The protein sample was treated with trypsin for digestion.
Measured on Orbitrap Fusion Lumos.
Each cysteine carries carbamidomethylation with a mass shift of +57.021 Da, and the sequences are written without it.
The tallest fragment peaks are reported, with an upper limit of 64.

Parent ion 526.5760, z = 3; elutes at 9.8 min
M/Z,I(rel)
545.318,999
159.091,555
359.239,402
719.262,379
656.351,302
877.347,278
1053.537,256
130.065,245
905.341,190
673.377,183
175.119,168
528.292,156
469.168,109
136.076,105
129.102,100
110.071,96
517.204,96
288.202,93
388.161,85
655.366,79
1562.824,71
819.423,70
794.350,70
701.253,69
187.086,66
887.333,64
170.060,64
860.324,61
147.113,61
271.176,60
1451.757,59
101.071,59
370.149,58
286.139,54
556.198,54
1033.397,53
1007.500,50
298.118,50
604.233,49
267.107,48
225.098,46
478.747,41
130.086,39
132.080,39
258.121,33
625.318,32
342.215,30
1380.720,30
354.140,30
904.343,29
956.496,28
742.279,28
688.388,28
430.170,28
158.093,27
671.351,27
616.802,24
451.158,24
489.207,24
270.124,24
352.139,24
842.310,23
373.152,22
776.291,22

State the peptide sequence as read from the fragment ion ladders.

The precursor at m/z 526.5760 with charge 3+ has a neutral mass of 1576.706 Da.

y series, C-terminal residue first, counted from water plus a proton (19.018):
y1 175.119: +156.101 = R
y2 288.202: +113.083 = L/I
y3 359.239: +71.037 = A
y4 545.318: +186.079 = W
y5 673.377: +128.059 = Q
Taking the last y ion from MH+ leaves 904.34 = residues not identified by this step

Reading the b ions from the N-terminus, with a proton (1.007) as the start:
b? 388.161: +387.154 = residues not identified by this step
b? 517.204: +129.043 = E
b? 604.233: +87.029 = S
b? 719.262: +115.029 = D
b? 905.341: +186.079 = W
b? 1033.397: +128.056 = Q

Putting the steps together: <387.154>ESDWQWALR. This is not a full sequence. Leu and Ile weigh the same, so both are written L.

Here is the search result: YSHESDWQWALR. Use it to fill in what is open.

387.154 Da is YSH, whose residues add up to 387.154.
The whole peptide comes to 1576.706 Da, against 1576.706 measured.

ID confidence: almost certain, 99%
Fragment matches: {"y1": 175.119, "y2": 288.202, "y3": 359.239, "y4": 545.318, "y5": 673.377, "b3": 388.161, "b4": 517.204, "b5": 604.233, "b6": 719.262, "b7": 905.341, "b8": 1033.397, "y1-17": 158.093, "y2-17": 271.176, "y3-17": 342.215, "y4-17": 528.292, "y5-17": 656.351, "b3-18": 370.149, "b6-18": 701.253, "b7-18": 887.333, "a4": 489.207, "a7": 877.347, "SH internal": 225.098, "WA internal": 258.121, "HE internal": 267.107, "SHE internal": 354.140, "DWQ internal": 430.170, "HESD internal": 469.168, "imm Q": 101.071, "imm H": 110.071, "imm Y": 136.076, "imm W": 159.091}